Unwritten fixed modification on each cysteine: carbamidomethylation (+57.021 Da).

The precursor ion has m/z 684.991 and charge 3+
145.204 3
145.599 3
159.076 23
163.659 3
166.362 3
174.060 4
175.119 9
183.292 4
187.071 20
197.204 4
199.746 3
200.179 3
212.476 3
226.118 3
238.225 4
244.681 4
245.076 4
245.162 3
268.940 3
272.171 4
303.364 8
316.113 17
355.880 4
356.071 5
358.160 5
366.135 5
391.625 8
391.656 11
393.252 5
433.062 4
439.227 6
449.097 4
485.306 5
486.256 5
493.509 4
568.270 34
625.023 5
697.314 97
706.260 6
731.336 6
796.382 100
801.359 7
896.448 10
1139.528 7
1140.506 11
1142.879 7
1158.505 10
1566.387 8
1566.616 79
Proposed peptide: DAEIDKEIDEVVEEYTR
ID confidence: 0.99
Mods: none; Calculated mass: 2051.9535 Da; Backbone bonds with an ion: 10 of 16; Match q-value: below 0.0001; From protein: Amino acid transporter (A0A3Q0KCR1); Protein's organism: Schistosoma mansoni
Identified fragments:
  159.08 a2
  175.12 y1
  187.07 b2
  245.08 int. DE
  316.11 b3
  358.16 int. EID
  439.23 y3
  486.26 int. EIDK
  568.27 y4
  697.31 y5
  796.38 y6
  801.36 b7
  1139.53 y9
  1140.51 b10-H2O
  1158.51 b10

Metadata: Sample origin: Schistosoma mansoni. The sample: material: esophageal fragment of adult worm; time: adult, 45 days after mouse infection. For digestion, trypsin was used. Source instrument: Q Exactive HF.